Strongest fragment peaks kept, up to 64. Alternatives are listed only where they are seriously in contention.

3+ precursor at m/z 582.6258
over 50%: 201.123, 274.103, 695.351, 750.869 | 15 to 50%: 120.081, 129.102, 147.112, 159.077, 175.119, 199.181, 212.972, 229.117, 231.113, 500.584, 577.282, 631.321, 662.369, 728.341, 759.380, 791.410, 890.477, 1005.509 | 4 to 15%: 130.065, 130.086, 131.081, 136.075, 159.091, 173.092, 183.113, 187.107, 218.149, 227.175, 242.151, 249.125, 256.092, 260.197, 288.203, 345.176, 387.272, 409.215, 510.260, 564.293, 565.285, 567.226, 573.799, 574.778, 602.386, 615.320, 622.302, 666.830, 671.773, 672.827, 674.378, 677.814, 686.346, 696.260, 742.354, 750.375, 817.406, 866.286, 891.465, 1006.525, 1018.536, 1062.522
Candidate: DLQGALEESERNKEK (0.99)
Chemical formula: C71H120N22O29; Theoretical neutral mass: 1744.8592 Da; Backbone bonds with an ion: 6 of 14; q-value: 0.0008; Source protein: Retinoic acid induced 14 (RAI14, F1N0H4); Measured neutral mass: 1744.856 Da; Order taken from the database: D1-L2, G4-A5, E8-E14
Assigned peaks: 201.123 [a2] | 695.351 [y12²⁺] | 750.869 [y13-NH3²⁺] | 129.102 [y1-H2O] | 759.380 [y13²⁺] | 631.321 [y10²⁺] | 147.112 [y1] | 229.117 [b2] | 130.086 [y1-NH3] | 686.346 [y12-H2O²⁺] | 574.778 [y9²⁺] | 242.151 [int(GAL)] | 750.375 [y13-H2O²⁺] | 510.260 [y8²⁺]

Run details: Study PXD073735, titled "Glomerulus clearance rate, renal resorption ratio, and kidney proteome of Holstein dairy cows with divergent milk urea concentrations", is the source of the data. The analysed material came from Bos taurus. The study asks why Holstein dairy cows with high milk urea concentrations have lower renal clearance of urea, uric acid and creatinine. It compares renal clearance and the kidney cortex and medulla proteome of 9 high-milk-urea cows with 9 low-milk-urea cows kept on the same diet. Conditions of this sample: strain: German Holstein; material: kidney cortex and medulla; medium: total mixed ration, 15% crude protein. Proteolysis was carried out with trypsin. What were the spectra measured on? Q Exactive HF.